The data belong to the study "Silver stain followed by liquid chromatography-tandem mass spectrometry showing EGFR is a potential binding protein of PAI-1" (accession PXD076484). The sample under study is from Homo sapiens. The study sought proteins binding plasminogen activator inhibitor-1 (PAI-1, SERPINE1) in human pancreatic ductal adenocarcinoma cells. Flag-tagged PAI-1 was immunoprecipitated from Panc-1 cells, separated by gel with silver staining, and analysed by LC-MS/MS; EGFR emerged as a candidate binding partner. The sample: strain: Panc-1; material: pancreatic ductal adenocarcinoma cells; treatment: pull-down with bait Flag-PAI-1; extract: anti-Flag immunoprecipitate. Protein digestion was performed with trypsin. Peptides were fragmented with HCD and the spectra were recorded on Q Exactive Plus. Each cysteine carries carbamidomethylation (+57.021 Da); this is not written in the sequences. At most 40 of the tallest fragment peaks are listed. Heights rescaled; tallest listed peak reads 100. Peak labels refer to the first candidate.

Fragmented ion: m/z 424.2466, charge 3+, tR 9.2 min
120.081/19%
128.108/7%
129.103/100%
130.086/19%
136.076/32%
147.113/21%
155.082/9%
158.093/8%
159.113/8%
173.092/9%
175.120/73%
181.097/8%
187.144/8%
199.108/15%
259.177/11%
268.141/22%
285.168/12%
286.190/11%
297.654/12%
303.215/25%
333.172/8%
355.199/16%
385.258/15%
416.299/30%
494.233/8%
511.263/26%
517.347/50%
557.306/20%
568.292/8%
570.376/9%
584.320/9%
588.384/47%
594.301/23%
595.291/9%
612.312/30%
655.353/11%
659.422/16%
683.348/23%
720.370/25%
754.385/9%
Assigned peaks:
y1 175.12
y2 303.22
y3 416.30
y4 517.35
y4++ 259.18
y5 588.38
y6 659.42
b2 285.17
b4 511.26
b5 612.31
b6 683.35
b7 754.39
y1-NH3 158.09
y2-NH3 286.19
y5-H2O 570.38
b2-NH3 268.14
b4-NH3 494.23
b5-H2O 594.30
b5-H2O++ 297.65
b6-H2O++ 333.17
a5 584.32
a6 655.35
internal-TA-H2O 155.08
internal-TA 173.09
Interpretation: QRPETAATLKR [0.99]
Calculated mass: 1269.7153 Da; Error: +2.1 ppm; Intensity explained: 60%; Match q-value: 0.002; From protein: Small ribosomal subunit protein bS6m (MRPS6, P82932); Species: Homo sapiens; Cleavage: one end was not made by the enzyme; Order not fixed by the main ion series: Q1-R2, P3-E4